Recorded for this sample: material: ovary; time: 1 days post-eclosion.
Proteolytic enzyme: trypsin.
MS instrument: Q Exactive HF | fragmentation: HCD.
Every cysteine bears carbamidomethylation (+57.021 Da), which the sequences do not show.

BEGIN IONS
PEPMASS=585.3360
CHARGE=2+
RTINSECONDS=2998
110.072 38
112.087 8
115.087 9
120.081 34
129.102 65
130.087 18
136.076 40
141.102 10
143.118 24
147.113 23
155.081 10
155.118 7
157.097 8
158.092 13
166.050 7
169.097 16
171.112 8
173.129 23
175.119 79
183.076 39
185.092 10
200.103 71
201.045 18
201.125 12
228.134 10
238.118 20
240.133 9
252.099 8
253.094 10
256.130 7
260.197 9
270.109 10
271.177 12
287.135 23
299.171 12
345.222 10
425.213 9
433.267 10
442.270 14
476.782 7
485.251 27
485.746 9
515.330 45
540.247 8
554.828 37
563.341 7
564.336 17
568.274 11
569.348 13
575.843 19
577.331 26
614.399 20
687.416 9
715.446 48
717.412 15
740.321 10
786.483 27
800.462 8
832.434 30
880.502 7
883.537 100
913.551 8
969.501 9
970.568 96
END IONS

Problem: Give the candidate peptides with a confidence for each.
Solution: AQSPATVGLAVR - secure

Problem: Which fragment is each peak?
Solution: 112.087 imm. R-NH3, 129.102 internal VG-CO, 141.102 internal PA-CO, 143.118 internal GL-CO, 157.097 internal VG, 158.092 y1-NH3, 169.097 internal PA, 171.112 internal GL, 173.129 internal TV-CO, 175.119 y1, 183.076 b2-NH3, 185.092 internal SP, 200.103 b2, 201.125 internal TV, 238.118 internal SPA-H2O, 256.130 internal SPA, 270.109 b3-NH3, 287.135 b3, 345.222 y3, 433.267 y9-H2O++, 442.270 y9++, 476.782 y10-H2O++, 515.330 y5, 614.399 y6, 715.446 y7, 786.483 y8, 883.537 y9, 970.568 y10

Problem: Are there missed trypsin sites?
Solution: No missed sites.

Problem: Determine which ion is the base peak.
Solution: What appears at m/z 883.537 is y9, namely the last 9 residues (PATVGLAVR), charge 1+.

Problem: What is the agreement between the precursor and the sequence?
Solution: The calculated m/z equals 585.3355; accordingly, the error equals +0.9 ppm.